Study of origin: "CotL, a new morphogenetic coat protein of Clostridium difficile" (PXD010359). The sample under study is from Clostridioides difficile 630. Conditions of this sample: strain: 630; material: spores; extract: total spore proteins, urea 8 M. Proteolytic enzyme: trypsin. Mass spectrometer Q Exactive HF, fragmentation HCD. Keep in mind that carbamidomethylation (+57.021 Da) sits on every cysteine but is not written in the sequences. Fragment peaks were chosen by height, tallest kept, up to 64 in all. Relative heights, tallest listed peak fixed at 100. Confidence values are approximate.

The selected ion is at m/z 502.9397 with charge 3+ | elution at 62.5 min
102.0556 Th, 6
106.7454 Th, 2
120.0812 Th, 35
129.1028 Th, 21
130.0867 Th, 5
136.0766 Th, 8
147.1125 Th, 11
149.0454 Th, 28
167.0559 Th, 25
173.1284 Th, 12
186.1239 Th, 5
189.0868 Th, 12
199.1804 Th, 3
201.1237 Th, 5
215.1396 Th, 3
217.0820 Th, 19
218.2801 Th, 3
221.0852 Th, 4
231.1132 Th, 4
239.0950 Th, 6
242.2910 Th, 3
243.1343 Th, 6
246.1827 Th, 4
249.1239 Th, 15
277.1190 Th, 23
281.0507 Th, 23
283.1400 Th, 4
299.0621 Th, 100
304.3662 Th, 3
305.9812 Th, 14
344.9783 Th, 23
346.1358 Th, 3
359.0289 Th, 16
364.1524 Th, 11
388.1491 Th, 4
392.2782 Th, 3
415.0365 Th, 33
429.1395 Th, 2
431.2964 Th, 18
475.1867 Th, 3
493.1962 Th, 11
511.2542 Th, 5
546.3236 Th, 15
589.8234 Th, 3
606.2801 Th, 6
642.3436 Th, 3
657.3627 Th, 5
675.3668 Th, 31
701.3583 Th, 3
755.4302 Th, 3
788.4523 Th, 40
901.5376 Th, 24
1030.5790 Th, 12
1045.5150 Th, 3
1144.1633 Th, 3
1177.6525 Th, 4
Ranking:
1. ISEFEILEDGKVK | 99%
Molecular formula: C68H111N15O23
Precursor error: -0.3 ppm
Matched intensity: 40%
Bonds covered: 10 of 12
Organism: Clostridioides difficile
Observed mass: 1505.797 Da
Stretches of unproven order: I1-S2, G10-K11
Labelled peaks:
- 788.4523: y7+
- 120.0812: imm F
- 675.3668: y6+
- 901.5376: y8+
- 129.1028: y1-H2O+
- 431.2964: y4+
- 546.3236: y5+
- 1030.5790: y9+
- 173.1284: a2+
- 493.1962: internal SEFE
- 147.1125: y1+
- 364.1524: internal SEF
- 102.0556: imm E
- 606.2801: b5+
- 201.1237: b2+
- 657.3627: y6-H2O+
- 130.0867: y1-NH3+
- 1177.6525: y10+
- 246.1827: y2+
- 701.3583: b6-H2O+